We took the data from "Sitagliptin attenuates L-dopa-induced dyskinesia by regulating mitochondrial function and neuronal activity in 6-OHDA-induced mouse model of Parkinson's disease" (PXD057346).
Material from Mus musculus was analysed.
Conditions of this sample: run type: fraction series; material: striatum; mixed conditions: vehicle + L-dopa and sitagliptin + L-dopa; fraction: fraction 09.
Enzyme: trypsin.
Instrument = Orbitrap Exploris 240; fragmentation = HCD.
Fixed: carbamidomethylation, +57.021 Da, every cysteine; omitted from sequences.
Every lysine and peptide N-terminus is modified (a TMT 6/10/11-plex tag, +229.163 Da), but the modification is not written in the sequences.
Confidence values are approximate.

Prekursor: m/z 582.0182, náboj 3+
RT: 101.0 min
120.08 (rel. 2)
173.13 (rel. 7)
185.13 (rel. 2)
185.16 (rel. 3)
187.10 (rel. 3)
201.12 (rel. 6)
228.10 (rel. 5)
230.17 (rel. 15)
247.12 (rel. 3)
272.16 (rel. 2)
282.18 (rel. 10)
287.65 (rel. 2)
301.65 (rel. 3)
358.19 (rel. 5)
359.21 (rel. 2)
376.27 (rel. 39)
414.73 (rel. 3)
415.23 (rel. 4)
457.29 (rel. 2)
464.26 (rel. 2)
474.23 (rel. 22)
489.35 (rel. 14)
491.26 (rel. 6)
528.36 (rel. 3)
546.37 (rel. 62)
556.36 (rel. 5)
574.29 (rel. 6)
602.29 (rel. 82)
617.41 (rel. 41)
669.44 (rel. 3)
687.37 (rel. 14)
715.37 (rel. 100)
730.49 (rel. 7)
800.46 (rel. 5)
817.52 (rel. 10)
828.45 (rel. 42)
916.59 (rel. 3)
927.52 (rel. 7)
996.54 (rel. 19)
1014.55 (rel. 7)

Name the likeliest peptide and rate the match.
EDQILVSLAGLK
Match confidence: 99%

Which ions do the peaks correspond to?
173.13 -> internal-SL-CO; 185.13 -> internal-LA; 187.10 -> internal-VS; 201.12 -> internal-SL; 230.17 -> tag ion; 272.16 -> internal-SLA; 359.21 -> b1+; 376.27 -> y1+; 474.23 -> b2+; 489.35 -> y2+; 528.36 -> y3-H2O+; 546.37 -> y3+; 574.29 -> a3+; 602.29 -> b3+; 617.41 -> y4+; 687.37 -> a4+; 715.37 -> b4+; 730.49 -> y5+; 800.46 -> a5+; 817.52 -> y6+; 828.45 -> b5+; 916.59 -> y7+; 927.52 -> b6+; 996.54 -> b7-H2O+; 1014.55 -> b7+

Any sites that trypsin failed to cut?
No missed sites.

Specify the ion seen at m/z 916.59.
Assignment for m/z 916.59: y7+, i.e. the last 7 residues (VSLAGLK), charge 1+.

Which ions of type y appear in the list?
y1, y2, y3, y4, y5, y6 and y7.